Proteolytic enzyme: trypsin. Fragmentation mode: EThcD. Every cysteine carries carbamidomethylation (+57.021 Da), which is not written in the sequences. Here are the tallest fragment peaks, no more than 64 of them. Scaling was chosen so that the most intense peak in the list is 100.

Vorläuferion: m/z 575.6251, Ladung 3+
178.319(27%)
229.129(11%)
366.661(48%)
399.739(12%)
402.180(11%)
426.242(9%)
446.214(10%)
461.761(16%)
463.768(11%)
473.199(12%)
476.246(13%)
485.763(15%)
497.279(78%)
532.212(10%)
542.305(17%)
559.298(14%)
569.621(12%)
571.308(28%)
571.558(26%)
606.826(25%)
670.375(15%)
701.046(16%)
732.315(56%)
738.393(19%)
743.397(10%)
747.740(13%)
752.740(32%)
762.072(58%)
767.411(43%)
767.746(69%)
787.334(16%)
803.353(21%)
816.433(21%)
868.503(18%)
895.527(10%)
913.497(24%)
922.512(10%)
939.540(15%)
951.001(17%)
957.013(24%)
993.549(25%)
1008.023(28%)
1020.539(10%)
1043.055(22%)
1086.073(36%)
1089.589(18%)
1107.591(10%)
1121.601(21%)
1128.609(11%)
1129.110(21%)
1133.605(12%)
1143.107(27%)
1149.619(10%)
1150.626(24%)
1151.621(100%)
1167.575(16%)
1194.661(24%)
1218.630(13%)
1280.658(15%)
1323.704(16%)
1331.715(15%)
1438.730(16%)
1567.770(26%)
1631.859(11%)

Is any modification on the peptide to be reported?
No modification to report.

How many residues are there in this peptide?
15 amino acid residues.

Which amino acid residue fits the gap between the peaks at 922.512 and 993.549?
Delta = 71.037; match: alanine (A) (residue mass 71.037).

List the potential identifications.
1) QYHIVPIAAPSEDER 0.99

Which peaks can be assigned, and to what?
497.279 = b9++, 732.315 = y6, 366.661 = y6++, 1567.770 = c14, 993.549 = b9, 1194.661 = c11, 803.353 = y7, 738.393 = b6, 868.503 = c7, 1438.730 = c13, 461.761 = b8++, 1323.704 = c12, 787.334 = z7, 1167.575 = z11, 1280.658 = z12, 939.540 = c8, 559.298 = c4, 569.621 = precursor-H2O+++, 402.180 = y7++, 532.212 = z4, 446.214 = c3, 922.512 = b8, 426.242 = b7++

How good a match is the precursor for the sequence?
Calculated m/z: 575.6249; error: +0.3 ppm.

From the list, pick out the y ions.
y6 and y7.